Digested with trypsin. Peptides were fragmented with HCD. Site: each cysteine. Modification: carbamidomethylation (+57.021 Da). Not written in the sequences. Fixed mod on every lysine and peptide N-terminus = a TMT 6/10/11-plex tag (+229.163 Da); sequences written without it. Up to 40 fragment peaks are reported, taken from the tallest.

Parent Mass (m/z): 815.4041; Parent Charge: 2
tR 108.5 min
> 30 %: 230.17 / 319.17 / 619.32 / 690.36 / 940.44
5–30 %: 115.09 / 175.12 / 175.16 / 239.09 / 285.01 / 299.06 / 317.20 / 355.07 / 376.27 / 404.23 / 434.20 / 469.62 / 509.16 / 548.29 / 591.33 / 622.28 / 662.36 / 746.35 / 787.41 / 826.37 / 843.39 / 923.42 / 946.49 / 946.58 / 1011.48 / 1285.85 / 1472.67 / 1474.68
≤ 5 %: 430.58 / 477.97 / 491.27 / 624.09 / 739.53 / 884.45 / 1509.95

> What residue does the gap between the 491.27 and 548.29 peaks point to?
Delta = 57.02; match: glycine (G) (residue mass 57.02).

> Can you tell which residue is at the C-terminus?
Arginine, written R.

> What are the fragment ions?
175.12 y1 +R
319.17 y3 +GS
434.20 y4 +N[+0.9840]
746.35 y8
843.39 y9 +P
940.44 y10 +P
1011.48 y11 +A
317.20 b1 +S
404.23 b2 +S
491.27 b3 +S
548.29 b4 +G
619.32 b5 +A
690.36 b6 +A
787.41 b7 +P
826.37 y9-NH3
923.42 y10-NH3
591.33 a5
662.36 a6
230.17 intact tag

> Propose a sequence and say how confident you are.
SSSGAAPPPGSAN[+0.9840]GSR - secure, 99%

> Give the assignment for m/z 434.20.
Peak at m/z 434.20, assigned y4: the last 4 residues (NGSR), charge 1+.

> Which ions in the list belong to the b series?
b1, b2, b3, b4, b5, b6 and b7.